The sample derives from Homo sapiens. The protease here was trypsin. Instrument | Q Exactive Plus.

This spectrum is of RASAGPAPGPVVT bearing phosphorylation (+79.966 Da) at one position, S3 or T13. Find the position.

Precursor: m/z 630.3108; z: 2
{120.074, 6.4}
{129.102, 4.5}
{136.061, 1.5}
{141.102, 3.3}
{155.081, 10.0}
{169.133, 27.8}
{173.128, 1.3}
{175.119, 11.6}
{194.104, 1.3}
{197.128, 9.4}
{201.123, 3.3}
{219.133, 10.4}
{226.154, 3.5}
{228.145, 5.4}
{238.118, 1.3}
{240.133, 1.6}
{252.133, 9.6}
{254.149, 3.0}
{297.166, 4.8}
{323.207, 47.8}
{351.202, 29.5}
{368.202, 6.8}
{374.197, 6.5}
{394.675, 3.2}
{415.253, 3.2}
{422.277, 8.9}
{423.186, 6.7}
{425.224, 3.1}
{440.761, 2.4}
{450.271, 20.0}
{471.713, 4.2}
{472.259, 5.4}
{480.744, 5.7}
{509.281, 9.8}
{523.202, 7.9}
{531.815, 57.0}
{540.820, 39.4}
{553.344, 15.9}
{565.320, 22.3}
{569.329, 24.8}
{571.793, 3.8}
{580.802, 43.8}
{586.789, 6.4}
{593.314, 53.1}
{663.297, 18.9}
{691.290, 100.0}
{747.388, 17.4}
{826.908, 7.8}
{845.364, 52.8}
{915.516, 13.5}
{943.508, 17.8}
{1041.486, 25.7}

The modification is assigned to S3: RAS(ph)AGPAPGPVVT. b7 at 691.290, b9 at 845.364 and b11 at 1041.486 will fit S3 but will not fit T13.

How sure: firm
Fragment annotation: 155.081: int GP; 169.133: int PV-CO; 197.128: int PV; 201.123: y2-H2O; 219.133: y2; 228.145: b2; 252.133: int PGP; 254.149: int GPV; 297.166: b3-H3PO4; 351.202: int PGPV; 368.202: b4-H3PO4; 374.197: b9-H3PO4 2+; 394.675: b8 2+; 415.253: y4; 423.186: b9 2+; 425.224: b5-H3PO4; 450.271: int PGPVV; 471.713: b10 2+; 472.259: b11-H3PO4 2+; 523.202: b5; 569.329: y6; 593.314: b7-H3PO4; 663.297: a7; 691.290: b7; 747.388: b9-H3PO4; 845.364: b9; 943.508: b11-H3PO4; 1041.486: b11